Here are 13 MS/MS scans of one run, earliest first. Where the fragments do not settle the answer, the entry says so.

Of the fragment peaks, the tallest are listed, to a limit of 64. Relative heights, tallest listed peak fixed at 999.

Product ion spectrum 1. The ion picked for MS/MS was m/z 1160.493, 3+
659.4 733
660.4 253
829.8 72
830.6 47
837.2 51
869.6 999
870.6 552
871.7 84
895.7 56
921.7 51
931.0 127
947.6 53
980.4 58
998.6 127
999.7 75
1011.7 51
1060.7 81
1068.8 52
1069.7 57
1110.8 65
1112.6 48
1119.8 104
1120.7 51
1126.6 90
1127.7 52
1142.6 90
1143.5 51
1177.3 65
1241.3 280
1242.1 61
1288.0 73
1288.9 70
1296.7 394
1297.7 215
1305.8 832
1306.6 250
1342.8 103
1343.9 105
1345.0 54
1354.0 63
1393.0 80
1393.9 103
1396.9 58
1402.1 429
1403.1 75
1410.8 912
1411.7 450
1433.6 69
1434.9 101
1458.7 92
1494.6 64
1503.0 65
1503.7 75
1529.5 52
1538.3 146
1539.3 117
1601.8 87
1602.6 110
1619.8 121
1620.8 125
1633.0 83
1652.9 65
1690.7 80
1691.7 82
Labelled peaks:
659.4,y7
869.6,y9 +PL
998.6,y10 +E
1343.9,y13 +TDQ(+0.98)
1458.7,y14 +D
895.7,y17++ +SDE
931.0,y18++ +A
1410.8,y26++
1633.0,y30++
1433.6,b12
1619.8,b14 +SV
1690.7,b15 +A
1011.7,b18++ +SDE
1119.8,b20++ +DT
1177.3,b21++ +D
1305.8,b23++ +Q(+0.98)E
1601.8,b14-H2O
1602.6,b30++ or b14-NH3
870.6,y9 iso1
999.7,y10 iso1
1345.0,y13 iso1
1620.8,b14 iso1
1691.7,b15 iso1
Top candidate: SQSELDDQHDYDSVASDEDTDQ(+0.98)EPLPSAGATR (possible, 55%); else SQSELDDQHDYDSVASDEDTDQEPLPSAGATR isolated at M+1 (unlikely, 25%)

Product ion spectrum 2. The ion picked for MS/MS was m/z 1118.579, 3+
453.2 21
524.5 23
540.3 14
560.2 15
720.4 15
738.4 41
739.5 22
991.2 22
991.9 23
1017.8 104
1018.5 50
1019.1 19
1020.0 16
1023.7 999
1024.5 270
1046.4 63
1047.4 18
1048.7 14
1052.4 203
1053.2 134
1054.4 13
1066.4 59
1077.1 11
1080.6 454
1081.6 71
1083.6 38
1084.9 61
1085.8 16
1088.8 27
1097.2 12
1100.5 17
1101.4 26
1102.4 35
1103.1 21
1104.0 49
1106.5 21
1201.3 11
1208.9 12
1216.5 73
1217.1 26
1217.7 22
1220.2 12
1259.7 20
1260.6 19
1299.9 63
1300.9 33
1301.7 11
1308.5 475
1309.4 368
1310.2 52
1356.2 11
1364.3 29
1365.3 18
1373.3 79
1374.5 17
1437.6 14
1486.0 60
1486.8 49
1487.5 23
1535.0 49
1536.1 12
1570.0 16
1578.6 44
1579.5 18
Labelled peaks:
524.5,y10++
1308.5,y26++
1373.3,y27++ +E
1535.0,y30++ +PPE
1023.7,y30+++
1578.6,y31++ +S
738.4,b7
1364.3,y27-H2O++
1017.8,y30-H2O+++
739.5,b7 iso1
Top candidate: TPSPPEEPSPLPSPTASPN(+0.98)HTLAPASPAPVRPR (unlikely, 30%)

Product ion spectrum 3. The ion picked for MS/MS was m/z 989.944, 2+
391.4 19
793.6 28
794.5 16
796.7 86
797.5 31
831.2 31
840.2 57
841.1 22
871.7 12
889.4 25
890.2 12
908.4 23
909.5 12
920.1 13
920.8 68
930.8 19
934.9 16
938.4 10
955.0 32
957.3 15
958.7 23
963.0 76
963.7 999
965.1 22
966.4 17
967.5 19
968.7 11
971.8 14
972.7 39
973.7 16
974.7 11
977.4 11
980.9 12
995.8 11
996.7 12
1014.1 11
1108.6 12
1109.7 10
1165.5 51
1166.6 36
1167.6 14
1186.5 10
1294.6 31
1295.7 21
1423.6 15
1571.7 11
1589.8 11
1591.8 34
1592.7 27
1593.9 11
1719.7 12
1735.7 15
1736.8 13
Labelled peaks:
793.6,y6
908.4,y7 +D
1165.5,y10 +GLS
1294.6,y11 +E
1591.8,y14 +PAE
796.7,y14++
840.2,y15++ +S
1186.5,b11
1735.7,b15
794.5,y6 iso1
909.5,y7 iso1
1166.6,y10 iso1
1295.7,y11 iso1
1592.7,y14 iso1
1736.8,b15 iso1
Top candidate: WNSPAEEGLSDC(+71.04)EVFPK (likely, 70%)

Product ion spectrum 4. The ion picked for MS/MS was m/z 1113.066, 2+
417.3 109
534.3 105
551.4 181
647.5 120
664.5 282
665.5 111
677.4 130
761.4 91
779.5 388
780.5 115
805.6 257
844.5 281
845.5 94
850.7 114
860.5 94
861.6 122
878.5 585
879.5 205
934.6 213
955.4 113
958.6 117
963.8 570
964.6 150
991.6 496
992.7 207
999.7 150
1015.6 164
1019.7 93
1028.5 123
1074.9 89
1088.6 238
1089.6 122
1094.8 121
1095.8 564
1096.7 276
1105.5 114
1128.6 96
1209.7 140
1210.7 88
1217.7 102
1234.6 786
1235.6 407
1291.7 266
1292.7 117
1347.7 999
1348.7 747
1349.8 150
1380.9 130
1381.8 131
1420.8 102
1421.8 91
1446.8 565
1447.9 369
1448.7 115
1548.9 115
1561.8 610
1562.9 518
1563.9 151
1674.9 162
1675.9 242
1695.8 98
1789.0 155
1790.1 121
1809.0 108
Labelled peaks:
844.5,y7
958.6,y8 +N
1015.6,y9 +G
1128.6,y10 +L
1291.7,y11 +Y
1420.8,y12 +Q(+0.98)
1548.9,y13 +Q
677.4,b6
805.6,b7 +Q
934.6,b8 +Q(+0.98)
1381.8,b12
417.3,b4-H2O
845.5,y7 iso1
1292.7,y11 iso1
1421.8,y12 iso1
Top candidate: ILHAELQQ(+0.98)YLGNPQESLDR (possible, 45%); else ILHAELQQYLGNPQESLDR isolated at M+1 (possible, 45%)
The extra dalton could be deamidation or an isotope peak.

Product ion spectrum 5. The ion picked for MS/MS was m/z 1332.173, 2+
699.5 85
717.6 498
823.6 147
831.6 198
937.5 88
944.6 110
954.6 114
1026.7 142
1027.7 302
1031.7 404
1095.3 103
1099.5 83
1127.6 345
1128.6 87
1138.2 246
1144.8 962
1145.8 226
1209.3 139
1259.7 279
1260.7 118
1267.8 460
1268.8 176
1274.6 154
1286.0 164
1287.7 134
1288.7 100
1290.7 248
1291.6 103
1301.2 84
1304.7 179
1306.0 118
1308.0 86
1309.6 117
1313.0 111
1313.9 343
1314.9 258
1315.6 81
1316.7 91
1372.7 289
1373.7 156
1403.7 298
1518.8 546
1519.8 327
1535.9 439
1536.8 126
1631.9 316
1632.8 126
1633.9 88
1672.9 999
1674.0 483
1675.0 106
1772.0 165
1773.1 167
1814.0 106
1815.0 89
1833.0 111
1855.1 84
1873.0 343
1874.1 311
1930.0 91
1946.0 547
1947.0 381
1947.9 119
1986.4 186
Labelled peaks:
717.6,y7
831.6,y8 +N
944.6,y9 +L
1031.7,y10 +S
1144.8,y11 +L
1259.7,y12 +D
1372.7,y13 +L
1535.9,y14 +Y
1672.9,y15 +H
1772.0,y16 +V
1873.0,y17 +T
1138.2,y21++
1209.3,y23++ +AA
1127.6,b11
1290.7,b12 +Y
1403.7,b13 +L
1518.8,b14 +D
1631.9,b15 +L
1946.0,b18 +SLN
699.5,y7-H2O
1814.0,b17-H2O
1128.6,b11 iso1
1145.8,y11 iso1
1260.7,y12 iso1
1291.6,b12 iso1
1373.7,y13 iso1
1519.8,b14 iso1
1536.8,y14 iso1
1632.8,b15 iso1
1674.0,y15 iso1
1773.1,y16 iso1
1874.1,y17 iso1
1947.0,b18 iso1
Top candidate: NMAASTTITVHYLDLSLNPSGEVTK isolated at M+1 (probable, 90%); else N(+0.98)MAASTTITVHYLDLSLNPSGEVTK (unlikely, 10%)
The extra dalton could be deamidation or an isotope peak.
Theoretical neutral mass: 2661.3320 Da
Bonds covered: 13 of 24

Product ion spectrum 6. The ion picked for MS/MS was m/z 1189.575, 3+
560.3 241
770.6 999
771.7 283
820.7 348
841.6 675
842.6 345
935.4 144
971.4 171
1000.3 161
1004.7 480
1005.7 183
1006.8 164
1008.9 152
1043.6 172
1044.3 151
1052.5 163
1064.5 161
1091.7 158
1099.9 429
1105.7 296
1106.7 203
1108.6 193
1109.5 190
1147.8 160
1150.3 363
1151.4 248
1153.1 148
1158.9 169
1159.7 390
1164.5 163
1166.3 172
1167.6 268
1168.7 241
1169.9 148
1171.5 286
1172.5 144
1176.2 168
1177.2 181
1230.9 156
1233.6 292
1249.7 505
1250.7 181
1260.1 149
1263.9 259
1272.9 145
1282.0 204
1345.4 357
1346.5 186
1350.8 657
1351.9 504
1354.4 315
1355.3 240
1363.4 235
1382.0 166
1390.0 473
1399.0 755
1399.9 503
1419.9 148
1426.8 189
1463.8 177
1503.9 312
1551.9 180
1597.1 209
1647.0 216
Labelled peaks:
560.3,y5
770.6,y7 +PI
841.6,y8 +A
1004.7,y9 +Y
1105.7,y10 +T
1249.7,y12 +GS
1350.8,y13 +T
1463.8,y14 +I
971.4,y18++
1091.7,y30+++
1164.5,b10
935.4,b16++
1052.5,b18++ +FS
1159.7,b20++ +IT
1282.0,b23++ +GST
1399.0,b25++ +YA
1647.0,b30++
1043.6,b18-H2O++
771.7,y7 iso1
842.6,y8 iso1
1005.7,y9 iso1
1106.7,y10 iso1
1250.7,y12 iso1
1351.9,y13 iso1
Top candidate: M(+15.99)FILDKVEGDTC(+57.02)SLN(+0.98)EFSITGSTYAPIGEVQK (likely, 75%); else M(+15.99)FILDKVEGDTC(+57.02)SLNEFSITGSTYAPIGEVQK isolated at M+1 (unlikely, 5%)
The extra dalton could be deamidation or an isotope peak.

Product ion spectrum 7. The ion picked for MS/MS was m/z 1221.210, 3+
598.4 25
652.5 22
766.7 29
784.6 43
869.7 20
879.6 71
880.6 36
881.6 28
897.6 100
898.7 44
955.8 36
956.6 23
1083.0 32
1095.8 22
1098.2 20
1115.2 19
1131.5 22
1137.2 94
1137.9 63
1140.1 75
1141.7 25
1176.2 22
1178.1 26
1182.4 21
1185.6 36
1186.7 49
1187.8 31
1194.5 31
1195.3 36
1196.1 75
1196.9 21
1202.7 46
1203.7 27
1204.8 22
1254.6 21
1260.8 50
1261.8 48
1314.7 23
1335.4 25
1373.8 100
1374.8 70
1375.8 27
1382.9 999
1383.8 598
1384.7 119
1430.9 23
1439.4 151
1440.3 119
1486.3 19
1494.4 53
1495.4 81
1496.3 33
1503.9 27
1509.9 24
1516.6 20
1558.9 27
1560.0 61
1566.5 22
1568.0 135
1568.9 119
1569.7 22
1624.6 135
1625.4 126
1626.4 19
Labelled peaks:
598.4,y5
1185.6,y10
1314.7,y11 +E
1516.6,y13 +SD
1083.0,y18++
1382.9,y23++
1439.4,y24++ +I
1503.9,y25++ +Q
1568.0,y26++ +E
1624.6,y27++ +L
784.6,b8
897.6,b9 +I
1141.7,b11 +PF
1254.6,b12 +L
898.7,b9 iso1
Top candidate: LGGSVLEQIPFLQ(+0.98)NC(+57.02)EDEDSDEDDELDSVQHK (probable, 85%)
Theoretical neutral mass: 3660.5897 Da
Bonds covered: 12 of 31

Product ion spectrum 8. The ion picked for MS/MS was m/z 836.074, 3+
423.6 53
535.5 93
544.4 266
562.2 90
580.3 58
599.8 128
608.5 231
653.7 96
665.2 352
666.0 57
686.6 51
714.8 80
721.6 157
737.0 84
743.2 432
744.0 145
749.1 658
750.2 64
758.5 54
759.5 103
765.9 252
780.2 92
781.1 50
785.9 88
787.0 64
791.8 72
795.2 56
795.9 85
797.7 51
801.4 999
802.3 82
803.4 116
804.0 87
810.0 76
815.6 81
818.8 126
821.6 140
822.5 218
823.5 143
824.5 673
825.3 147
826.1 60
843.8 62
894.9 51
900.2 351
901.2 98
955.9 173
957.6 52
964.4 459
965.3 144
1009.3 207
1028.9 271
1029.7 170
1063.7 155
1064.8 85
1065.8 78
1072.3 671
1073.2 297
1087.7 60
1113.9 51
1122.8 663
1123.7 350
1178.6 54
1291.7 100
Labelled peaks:
1087.7,y9
544.4,y9++
608.5,y10++ +Q
665.2,y11++ +L
721.6,y12++ +I
785.9,y13++ +E
843.8,y14++ +D
900.2,y15++ +I
964.4,y16++ +Q
1028.9,y17++ +E
1072.3,y18++ +S
1122.8,y19++ +T
749.1,y19+++
580.3,b5
1178.6,b10
1291.7,b11 +L
562.2,b5-H2O
803.4,b7-H2O
Top candidate: DFTSEQIDEILQN(+0.98)HTEIVFAR (likely, 80%); else DFTSEQIDEILQ(+0.98)NHTEIVFAR (unlikely, 5%)
Localization is not certain.

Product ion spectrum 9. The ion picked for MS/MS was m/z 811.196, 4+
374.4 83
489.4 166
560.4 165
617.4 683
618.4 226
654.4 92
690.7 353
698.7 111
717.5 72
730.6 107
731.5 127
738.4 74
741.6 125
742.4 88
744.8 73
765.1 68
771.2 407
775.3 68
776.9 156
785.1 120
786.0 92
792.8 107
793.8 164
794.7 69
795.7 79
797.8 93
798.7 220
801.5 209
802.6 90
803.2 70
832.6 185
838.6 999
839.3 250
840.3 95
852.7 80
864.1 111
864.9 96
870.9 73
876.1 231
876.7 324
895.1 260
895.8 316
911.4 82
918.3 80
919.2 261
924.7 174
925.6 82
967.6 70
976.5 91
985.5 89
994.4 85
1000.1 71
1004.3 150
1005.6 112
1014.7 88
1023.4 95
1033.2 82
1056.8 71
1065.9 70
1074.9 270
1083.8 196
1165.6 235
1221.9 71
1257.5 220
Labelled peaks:
374.4,y4
489.4,y5 +N(+0.98)
560.4,y6 +A
617.4,y7 +G
730.6,y8 +L
801.5,y9 +A
924.7,b8
690.7,b12++
839.3,b15++ +PAE
1004.3,b18++ +GLC(+57.02)
618.4,y7 iso1
802.6,y9 iso1
925.6,b8 iso1
Top candidate: RPLSFLLPTVVRPAEGLC(+57.02)GTYLALGAN(+0.98)GAAR (probable, 90%)
Theoretical neutral mass: 3240.7441 Da
Bonds covered: 10 of 30

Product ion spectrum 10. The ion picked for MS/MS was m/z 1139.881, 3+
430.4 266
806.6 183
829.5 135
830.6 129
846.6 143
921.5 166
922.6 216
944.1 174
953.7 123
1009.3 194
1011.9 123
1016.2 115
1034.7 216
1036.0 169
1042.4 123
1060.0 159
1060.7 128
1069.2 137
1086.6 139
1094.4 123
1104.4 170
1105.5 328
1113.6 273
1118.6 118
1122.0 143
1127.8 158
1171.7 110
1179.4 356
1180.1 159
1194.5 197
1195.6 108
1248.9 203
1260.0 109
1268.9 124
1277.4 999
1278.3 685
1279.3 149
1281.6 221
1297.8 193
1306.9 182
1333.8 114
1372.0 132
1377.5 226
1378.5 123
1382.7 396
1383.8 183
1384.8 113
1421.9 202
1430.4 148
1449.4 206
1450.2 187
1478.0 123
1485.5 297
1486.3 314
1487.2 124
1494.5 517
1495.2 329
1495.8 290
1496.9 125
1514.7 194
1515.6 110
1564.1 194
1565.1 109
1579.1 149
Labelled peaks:
430.4,y4
806.6,y7 +FTQ
921.5,y8 +D
1034.7,y9 +L
1194.5,y10 +C(+57.02)
1281.6,y11 +S
1382.7,y12 +T
1495.8,y13 +I
1011.9,y17++
1179.4,y20++ +PTH
1277.4,y22++ +PV
1333.8,y23++ +I
1377.5,y24++ +S
1449.4,y26++ +GS
1060.7,b10
1248.9,b22++
1430.4,b25++ +DFT
1494.5,b26++ +Q
1195.6,y10 iso1
1383.8,y12 iso1
1496.9,y13 iso1
Top candidate: QYVEGSSIPVPTHYYSIITSC(+57.02)LDFTQPADK isolated at M+1 (possible, 55%); else Q(+0.98)YVEGSSIPVPTHYYSIITSC(+57.02)LDFTQPADK (unlikely, 15%)
The extra dalton could be deamidation or an isotope peak.

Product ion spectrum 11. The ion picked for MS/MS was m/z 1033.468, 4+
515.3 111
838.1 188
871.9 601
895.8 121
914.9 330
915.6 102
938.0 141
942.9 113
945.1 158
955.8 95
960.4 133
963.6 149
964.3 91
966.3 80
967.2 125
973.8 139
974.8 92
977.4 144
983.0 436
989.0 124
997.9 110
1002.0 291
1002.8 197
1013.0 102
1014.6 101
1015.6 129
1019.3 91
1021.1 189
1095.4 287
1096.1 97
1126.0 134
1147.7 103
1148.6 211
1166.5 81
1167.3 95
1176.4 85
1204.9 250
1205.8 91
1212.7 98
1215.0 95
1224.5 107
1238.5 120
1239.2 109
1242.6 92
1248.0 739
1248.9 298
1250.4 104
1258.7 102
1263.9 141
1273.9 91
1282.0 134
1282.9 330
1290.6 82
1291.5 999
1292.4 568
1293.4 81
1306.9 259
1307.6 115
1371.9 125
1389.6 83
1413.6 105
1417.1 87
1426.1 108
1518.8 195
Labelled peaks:
960.4,y8
838.1,y15++
945.1,y17++ +VD
973.8,y18++ +G
1002.0,y19++ +G
1095.4,y21++ +GE
1176.4,y22++ +Y
1306.9,y24++ +PY
871.9,y24+++
914.9,y25+++ +E
963.6,y26+++ +F
1242.6,b11
1389.6,b12 +F
1518.8,b13 +E
1224.5,b11-H2O
1248.0,b23-H2O++
Top candidate: LEDFYSASSELFEPYYGEGGVDGDGDITRPENINAFR isolated at M+1 (possible, 50%); else LEDFYSASSELFEPYYGEGGVDGDGDITRPENIN(+0.98)AFR (unlikely, 20%); else LEDFYSASSELFEPYYGEGGVDGDGDITRPEN(+0.98)INAFR (unlikely, 20%)
The extra dalton could be deamidation or an isotope peak.

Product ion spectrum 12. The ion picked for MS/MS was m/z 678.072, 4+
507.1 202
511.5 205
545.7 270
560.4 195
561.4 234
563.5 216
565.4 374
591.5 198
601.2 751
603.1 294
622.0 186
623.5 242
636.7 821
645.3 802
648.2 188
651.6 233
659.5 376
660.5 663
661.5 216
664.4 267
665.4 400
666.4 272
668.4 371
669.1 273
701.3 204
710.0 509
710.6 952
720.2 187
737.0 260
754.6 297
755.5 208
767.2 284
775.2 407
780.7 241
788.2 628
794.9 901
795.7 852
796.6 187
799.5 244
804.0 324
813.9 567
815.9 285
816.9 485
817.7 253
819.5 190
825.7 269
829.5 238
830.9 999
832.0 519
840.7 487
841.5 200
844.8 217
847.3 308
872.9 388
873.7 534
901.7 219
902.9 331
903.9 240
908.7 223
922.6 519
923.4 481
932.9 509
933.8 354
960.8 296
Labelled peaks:
794.9,y14++
932.9,y17++ +GFA
754.6,b15++
645.3,b6 or b13++
710.0,y12++ or b14-H2O++
Top candidate: AVEDTEAQGFAGLFAAYTDHPPPFR isolated at M+2 (possible, 60%); else AVEDTEAQ(+0.98)GFAGLFAAYTDHPPPFR isolated at M+1 (unlikely, 15%)
The extra dalton could be deamidation or an isotope peak.

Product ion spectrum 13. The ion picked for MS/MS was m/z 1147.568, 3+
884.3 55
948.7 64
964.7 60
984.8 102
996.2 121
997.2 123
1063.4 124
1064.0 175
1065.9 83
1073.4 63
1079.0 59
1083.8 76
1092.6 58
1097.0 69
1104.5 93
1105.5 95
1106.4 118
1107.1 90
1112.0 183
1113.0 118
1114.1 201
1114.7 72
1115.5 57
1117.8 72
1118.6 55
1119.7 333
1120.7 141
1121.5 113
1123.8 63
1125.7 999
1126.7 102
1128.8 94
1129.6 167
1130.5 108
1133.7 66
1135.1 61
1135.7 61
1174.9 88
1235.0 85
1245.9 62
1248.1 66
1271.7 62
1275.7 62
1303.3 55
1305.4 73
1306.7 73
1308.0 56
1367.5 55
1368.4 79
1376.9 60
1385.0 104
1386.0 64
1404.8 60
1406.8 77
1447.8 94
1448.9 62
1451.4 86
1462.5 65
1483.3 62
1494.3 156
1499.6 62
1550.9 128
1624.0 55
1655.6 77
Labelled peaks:
1063.4,y8
1174.9,y19++
1248.1,y20++ +F
1494.3,y24++
1550.9,y25++ +I
1104.5,y27+++ +PL
1447.8,b12
1448.9,b12 iso1
Top candidate: KPLISFEEFINEPLN(+0.98)DVLEM(+15.99)DKDYTFFK isolated at M+2 (possible, 40%); else KPLISFEEFIN(+0.98)EPLNDVLEM(+15.99)DKDYTFFK isolated at M+2 (unlikely, 20%)

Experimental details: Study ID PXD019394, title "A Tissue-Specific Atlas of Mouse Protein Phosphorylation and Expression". The analysed material came from Mus musculus. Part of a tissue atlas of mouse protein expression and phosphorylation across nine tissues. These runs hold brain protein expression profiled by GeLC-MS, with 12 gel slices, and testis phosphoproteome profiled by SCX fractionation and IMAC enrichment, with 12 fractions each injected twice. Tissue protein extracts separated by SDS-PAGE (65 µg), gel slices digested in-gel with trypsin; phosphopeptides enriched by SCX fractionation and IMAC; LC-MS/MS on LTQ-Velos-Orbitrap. Sample details: run type: fraction series; material: brain; extract: whole proteome, in-gel tryptic digest; fraction: 5. Protease for the digest: trypsin. Method used for fragmentation: CID. Fragments were measured at unit resolution, so match them within 0.5 m/z.